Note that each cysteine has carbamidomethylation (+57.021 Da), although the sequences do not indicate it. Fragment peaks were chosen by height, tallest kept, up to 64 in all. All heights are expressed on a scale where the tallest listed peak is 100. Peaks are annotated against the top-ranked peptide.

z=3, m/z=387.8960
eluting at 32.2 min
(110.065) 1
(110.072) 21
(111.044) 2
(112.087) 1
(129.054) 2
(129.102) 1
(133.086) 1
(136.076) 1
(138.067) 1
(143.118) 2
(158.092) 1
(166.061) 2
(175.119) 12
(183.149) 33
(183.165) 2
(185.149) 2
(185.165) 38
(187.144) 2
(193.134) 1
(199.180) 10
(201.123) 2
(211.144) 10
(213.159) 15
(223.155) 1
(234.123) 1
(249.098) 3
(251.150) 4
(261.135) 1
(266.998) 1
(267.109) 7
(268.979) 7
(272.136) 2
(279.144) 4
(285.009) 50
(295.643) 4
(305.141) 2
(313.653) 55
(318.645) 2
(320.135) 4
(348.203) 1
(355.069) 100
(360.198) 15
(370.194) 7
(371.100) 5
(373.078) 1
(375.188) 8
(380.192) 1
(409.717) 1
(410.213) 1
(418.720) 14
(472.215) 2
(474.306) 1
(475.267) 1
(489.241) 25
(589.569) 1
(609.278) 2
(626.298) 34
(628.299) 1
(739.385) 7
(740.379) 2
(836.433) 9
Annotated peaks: 175.119 (y1 +R); 360.198 (y3 +AN); 489.241 (y4 +E); 626.298 (y5 +H); 313.653 (y5^2); 739.385 (y6 +I); 370.194 (y6^2); 836.433 (y7 +P); 418.720 (y7^2); 475.267 (y8^2 +I); 213.159 (b2 +VL); 158.092 (y1-17); 272.136 (y2-17); 472.215 (y4-17); 609.278 (y5-17); 305.141 (y5-17^2); 409.717 (y7-18^2); 410.213 (y7-17^2); 185.165 (a2); 183.149 (int IP-28); 211.144 (int IP); 223.155 (int IH-28); 249.098 (int HE-18); 251.150 (int IH); 267.109 (int HE); 348.203 (int PIH); 380.192 (int IHE); 110.072 (immonium H); 112.087 (immonium R-17)
Call: VLIPIHEANR, probability 0.99
Chemical formula: C52H88N16O14; Calculated mass: 1160.6666 Da; Mass error: -0.4 ppm; Bonds covered: 7 of 9; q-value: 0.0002; Protein: Dedicator of cytokinesis protein 7 (DOCK7, Q96N67); Protein's organism: Homo sapiens; Precursor neutral mass: 1160.666 Da; Order taken from the database: V1-L2, A8-N9

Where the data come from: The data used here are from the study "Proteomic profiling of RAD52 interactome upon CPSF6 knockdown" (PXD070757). The origin of the sample is Homo sapiens. The sample: strain: HEK293T; material: cells; genotype: control shRNA; extract: anti-FLAG immunoprecipitation. The enzyme used for digestion was trypsin. The instrument in this experiment was Q Exactive; ions were fragmented by HCD.